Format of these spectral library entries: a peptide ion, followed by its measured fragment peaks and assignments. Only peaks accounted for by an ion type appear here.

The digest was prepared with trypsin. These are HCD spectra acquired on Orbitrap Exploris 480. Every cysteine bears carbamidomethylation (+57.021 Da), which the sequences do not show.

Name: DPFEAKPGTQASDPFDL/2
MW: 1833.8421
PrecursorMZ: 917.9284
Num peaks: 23
120.081 47 imm. F
185.092 21 a2
213.087 24 b2
217.134 36 internal PF-28
245.128 40 internal PF
247.129 11 y2
360.155 100 b3
374.170 7 internal PFE
394.200 9 y3
475.182 13 internal DPFD
489.198 51 b4
491.250 99 y4
560.235 64 b5
606.279 10 y5
672.812 8 b13^2
688.332 21 b6
785.382 16 b7
1071.510 10 b10
1147.529 33 y11
1229.583 30 b12
1275.631 9 y12
1326.602 12 b13-18
1344.605 83 b13
Match confidence: 0.99

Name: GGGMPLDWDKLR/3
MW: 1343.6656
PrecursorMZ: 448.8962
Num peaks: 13
104.053 78 imm. M
115.050 44 b2
159.092 26 imm. W
172.072 73 b3
175.119 39 y1
200.139 15 y3-17^2
326.171 33 internal PLD
416.297 22 y3
521.787 100 y8^2
531.327 17 y4
717.404 33 y5
832.431 94 y6
945.517 42 y7
Match confidence: 0.99